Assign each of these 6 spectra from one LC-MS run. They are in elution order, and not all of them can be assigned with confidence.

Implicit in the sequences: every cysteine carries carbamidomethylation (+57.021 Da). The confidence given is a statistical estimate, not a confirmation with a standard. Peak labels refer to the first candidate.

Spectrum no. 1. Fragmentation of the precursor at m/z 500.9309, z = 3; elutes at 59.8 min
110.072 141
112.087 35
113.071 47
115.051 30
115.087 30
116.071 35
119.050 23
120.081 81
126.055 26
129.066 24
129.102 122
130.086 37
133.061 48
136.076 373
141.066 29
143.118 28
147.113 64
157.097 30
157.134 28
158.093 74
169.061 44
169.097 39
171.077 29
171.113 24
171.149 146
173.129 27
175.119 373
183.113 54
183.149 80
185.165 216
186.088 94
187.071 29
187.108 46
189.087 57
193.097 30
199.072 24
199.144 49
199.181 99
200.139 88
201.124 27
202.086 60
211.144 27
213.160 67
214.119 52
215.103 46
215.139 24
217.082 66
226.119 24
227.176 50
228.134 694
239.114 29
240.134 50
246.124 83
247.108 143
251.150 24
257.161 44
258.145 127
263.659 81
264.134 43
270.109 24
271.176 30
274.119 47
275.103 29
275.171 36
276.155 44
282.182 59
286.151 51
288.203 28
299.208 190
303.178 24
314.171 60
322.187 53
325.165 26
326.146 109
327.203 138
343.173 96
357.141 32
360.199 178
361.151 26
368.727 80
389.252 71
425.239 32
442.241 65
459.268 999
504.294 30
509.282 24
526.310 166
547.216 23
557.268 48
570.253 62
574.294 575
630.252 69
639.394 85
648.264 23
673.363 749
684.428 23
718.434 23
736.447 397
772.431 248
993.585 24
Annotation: y6 (736.45) | imm Y (136.08) | y1 (175.12) | y4 (526.31) | imm H (110.07) | int. GTV (258.15) | y5 (639.39) | y4(2+) (263.66) | y6(2+) (368.73) | y1-NH3 (158.09) | y3 (389.25) | int. GTV-H2O (240.13) | b2-H2O (274.12) | a2 (264.13) | imm R-NH3 (112.09) | y2-NH3 (271.18) | b2-NH3 (275.10) | y2 (288.20) | b3-H2O (361.15) | y4-NH3 (509.28) | y9 (993.59) | b5-H2O (547.22) | y6-H2O (718.43) | b6-H2O (648.26)
Assignment: QYSEGTVPLHTLR
Estimated probability: 99%
Theoretical neutral mass: 1499.7732 Da | Error: -1.6 ppm | Share of listed intensity explained: 24% | Backbone bonds with an ion: 7 of 12 | From protein: Small ribosomal subunit protein uS3 (rpsC, P66552) | Position in protein: 166-178 | Stretches of unproven order: Q1-E4, G5-V7

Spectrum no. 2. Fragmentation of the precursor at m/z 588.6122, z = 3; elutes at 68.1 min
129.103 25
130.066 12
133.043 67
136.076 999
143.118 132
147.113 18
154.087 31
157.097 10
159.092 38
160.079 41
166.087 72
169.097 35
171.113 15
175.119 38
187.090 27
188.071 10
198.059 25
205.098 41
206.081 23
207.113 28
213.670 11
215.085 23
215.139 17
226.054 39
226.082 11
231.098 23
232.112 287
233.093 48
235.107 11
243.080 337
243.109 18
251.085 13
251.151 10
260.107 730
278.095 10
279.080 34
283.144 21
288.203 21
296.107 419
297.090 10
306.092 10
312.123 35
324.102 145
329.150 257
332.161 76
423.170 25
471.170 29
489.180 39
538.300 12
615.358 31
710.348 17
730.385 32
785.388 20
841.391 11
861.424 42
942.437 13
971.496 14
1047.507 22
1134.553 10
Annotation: b2 (233.09) | y7 (861.42) | a2 (205.10) | imm W (159.09) | y6 (730.39) | y5 (615.36) | y1-H2O (129.10) | b2-H2O (215.09) | y8 (1047.51) | y1 (147.11)
Assignment: MTELNQWMDTNRPK
Estimated probability: 90%
Theoretical neutral mass: 1762.8131 Da | Error: +1.0 ppm | Share of listed intensity explained: 7% | Backbone bonds with an ion: 6 of 13 | Stretches of unproven order: M1-T2, E3-Q6, T10-P13

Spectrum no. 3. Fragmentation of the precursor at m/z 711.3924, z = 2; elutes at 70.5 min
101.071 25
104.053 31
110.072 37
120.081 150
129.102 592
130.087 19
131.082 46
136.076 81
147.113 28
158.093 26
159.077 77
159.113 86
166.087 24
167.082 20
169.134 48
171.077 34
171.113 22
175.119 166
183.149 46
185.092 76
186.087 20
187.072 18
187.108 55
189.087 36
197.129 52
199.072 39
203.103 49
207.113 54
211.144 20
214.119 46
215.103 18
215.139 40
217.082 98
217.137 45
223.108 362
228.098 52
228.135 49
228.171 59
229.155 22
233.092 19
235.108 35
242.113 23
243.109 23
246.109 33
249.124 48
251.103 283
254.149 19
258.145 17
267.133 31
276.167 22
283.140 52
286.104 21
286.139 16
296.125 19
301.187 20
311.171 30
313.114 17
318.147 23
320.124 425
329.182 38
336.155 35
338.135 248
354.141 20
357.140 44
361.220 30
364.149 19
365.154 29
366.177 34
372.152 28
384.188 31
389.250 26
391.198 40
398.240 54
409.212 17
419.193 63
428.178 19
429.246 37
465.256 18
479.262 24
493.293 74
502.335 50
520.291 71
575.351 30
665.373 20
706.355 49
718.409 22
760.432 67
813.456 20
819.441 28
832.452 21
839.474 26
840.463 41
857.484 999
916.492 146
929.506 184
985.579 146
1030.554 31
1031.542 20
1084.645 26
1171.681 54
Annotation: y8 (857.48) | b3-H2O (320.12) | a2 (223.11) | b2 (251.10) | b3 (338.14) | y1 (175.12) | y9 (985.58) | int. SV-CO (159.11) | imm Y (136.08) | y9(2+) (493.29) | y7 (760.43) | b4-H2O (419.19) | int. VK (228.17) | int. SV (187.11) | y11 (1171.68) | int. TI-H2O (197.13) | int. PGQ (283.14) | y8-NH3 (840.46) | int. TI (215.14) | y8(2+) (429.25) | int. PGQT (384.19) | y3 (361.22) | y5 (575.35) | y10 (1084.65) | y1-NH3 (158.09) | y8-H2O (839.47) | imm Q (101.07) | int. GQ (186.09) | b2-H2O (233.09)
Assignment: SYSVKPGQTISVR
Estimated probability: 99%
Theoretical neutral mass: 1420.7674 Da | Error: +2.0 ppm | Share of listed intensity explained: 52% | Backbone bonds with an ion: 8 of 12 | From protein: Small ribosomal subunit protein uS4 (rpsD, P66562) | Position in protein: 130-142 | Stretches of unproven order: S1-Y2, G7-Q8, T9-I10, S11-V12

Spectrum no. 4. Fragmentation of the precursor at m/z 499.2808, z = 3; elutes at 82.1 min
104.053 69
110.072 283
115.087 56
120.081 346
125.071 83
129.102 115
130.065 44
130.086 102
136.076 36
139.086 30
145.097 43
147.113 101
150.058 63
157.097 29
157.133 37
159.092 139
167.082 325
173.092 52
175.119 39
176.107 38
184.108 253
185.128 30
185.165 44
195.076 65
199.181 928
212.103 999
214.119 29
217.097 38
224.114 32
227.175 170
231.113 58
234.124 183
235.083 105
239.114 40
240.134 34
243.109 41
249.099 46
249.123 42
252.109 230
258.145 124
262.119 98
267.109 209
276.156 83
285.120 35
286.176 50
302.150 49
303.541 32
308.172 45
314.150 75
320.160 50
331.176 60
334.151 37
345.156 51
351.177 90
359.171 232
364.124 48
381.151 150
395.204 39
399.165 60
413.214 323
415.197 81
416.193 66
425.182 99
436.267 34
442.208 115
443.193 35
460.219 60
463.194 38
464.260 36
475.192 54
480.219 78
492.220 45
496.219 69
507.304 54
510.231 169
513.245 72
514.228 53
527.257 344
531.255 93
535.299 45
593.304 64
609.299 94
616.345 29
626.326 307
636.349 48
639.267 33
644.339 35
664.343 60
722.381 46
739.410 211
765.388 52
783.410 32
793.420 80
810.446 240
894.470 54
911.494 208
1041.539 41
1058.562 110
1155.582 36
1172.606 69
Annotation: int. PN (212.10) | a2 (199.18) | imm F (120.08) | y4 (527.26) | y3 (413.21) | y5 (626.33) | imm H (110.07) | int. PN-CO (184.11) | y7 (810.45) | int. PNF (359.17) | int. NH (252.11) | y6 (739.41) | int. HE (267.11) | y8 (911.49) | int. NF-CO (234.12) | b2 (227.18) | y4-NH3 (510.23) | int. NHE (381.15) | y2-H2O (258.15) | y1-H2O (129.10) | y9 (1058.56) | y1-NH3 (130.09) | y1 (147.11) | int. NF (262.12) | y5-NH3 (609.30) | int. PNFTA (531.26) | int. VNH (351.18) | y2 (276.16) | y7-NH3 (793.42) | int. VNHE (480.22) | y10 (1172.61) | int. PNFT (460.22) | int. FT-H2O (231.11) | y8-NH3 (894.47) | int. TA (173.09) | int. TAL (286.18) | int. FTA (320.16) | int. FTA-H2O (302.15) | int. HE-H2O (249.10) | y6-NH3 (722.38) | int. TA-CO (145.10) | int. FT (249.12) | y9-NH3 (1041.54) | int. HE-CO (239.11) | y3-H2O (395.20) | int. AL-CO (157.13) | y10-NH3 (1155.58) | int. LVNH (464.26) | int. PNFTAL (644.34) | int. NH-CO (224.11) | int. AL (185.13) | int. VN (214.12)
Assignment: ILPNFTALVNHEK
Estimated probability: 99%
Theoretical neutral mass: 1494.8195 Da | Error: +0.7 ppm | Share of listed intensity explained: 73% | Backbone bonds with an ion: 11 of 12 | Stretches of unproven order: none

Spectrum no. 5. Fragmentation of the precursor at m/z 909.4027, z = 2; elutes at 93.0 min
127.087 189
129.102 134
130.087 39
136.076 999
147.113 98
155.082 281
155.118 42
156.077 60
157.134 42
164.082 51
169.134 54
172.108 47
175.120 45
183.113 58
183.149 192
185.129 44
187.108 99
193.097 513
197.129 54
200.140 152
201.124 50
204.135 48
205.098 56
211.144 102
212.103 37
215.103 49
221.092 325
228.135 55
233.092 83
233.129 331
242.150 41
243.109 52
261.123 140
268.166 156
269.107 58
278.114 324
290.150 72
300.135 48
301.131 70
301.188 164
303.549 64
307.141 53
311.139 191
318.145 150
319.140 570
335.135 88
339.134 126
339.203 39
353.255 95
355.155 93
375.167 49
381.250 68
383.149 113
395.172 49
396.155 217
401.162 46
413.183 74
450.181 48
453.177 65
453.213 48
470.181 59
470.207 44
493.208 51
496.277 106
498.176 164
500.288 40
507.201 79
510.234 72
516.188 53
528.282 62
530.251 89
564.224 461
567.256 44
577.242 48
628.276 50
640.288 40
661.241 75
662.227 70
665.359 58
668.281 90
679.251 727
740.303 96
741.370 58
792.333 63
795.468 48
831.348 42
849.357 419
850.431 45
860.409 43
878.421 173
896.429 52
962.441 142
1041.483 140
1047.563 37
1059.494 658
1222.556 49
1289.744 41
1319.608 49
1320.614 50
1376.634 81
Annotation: imm Y (136.08) | b2 (278.11) | b8 (1041.48) | y1-H2O (129.10) | y2-NH3 (187.11) | y1 (147.11) | y11 (1376.63) | a3 (413.18) | y2 (204.14) | y1-NH3 (130.09)
Assignment: YNYTAKNWMYYDGK picked at isotope +1
Estimated probability: 45%

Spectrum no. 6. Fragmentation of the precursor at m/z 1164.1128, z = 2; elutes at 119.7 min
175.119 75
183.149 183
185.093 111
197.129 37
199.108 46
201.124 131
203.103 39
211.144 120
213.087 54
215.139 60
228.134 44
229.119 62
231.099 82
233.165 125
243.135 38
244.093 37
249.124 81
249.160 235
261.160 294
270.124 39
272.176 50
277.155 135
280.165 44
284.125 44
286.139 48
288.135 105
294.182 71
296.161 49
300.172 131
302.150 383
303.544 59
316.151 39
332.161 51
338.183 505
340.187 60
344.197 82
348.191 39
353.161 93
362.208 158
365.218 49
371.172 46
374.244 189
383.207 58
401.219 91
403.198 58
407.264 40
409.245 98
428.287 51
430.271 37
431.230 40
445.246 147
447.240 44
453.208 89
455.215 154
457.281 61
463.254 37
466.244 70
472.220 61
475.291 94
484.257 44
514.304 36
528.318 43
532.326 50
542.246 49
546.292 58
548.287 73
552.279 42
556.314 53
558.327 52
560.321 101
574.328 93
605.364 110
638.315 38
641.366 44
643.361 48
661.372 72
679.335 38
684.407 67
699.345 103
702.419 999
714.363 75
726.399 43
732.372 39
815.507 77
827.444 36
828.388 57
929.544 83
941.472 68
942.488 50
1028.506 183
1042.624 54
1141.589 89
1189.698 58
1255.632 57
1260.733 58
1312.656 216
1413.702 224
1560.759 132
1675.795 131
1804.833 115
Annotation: y6 (702.42) | a2 (249.16) | int. TLF (362.21) | b2 (277.16) | y5 (605.36) | int. LPPT (409.25) | y8 (929.54) | int. TLF-H2O (344.20) | y7 (815.51) | y2 (294.18) | y6-H2O (684.41) | y10 (1189.70) | y11 (1260.73) | y9 (1042.62) | int. PPTLF (556.31) | int. PPT (296.16) | y3 (407.26) | b4-H2O (431.23) | b3 (348.19) | b6 (679.34)
Assignment: YIATETEMQAFLNLPPTLFK
Estimated probability: 90%
Theoretical neutral mass: 2326.1919 Da | Error: +8.2 ppm | Share of listed intensity explained: 26% | Backbone bonds with an ion: 12 of 19 | Stretches of unproven order: Y1-I2, T4-T6, E7-Q9, P16-T17, F19-K20

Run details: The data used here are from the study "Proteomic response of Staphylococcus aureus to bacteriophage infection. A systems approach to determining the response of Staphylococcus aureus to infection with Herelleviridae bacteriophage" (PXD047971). Species sampled: Staphylococcus aureus. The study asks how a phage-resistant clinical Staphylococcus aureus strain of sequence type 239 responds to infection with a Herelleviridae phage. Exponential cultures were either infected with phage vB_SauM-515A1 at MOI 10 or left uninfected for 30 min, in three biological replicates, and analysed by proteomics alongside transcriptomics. Recorded for this sample: strain: SA191REV (sequence type 239); material: cells; medium: LB. Protein cleavage by trypsin. Spectra were acquired on Q Exactive HF.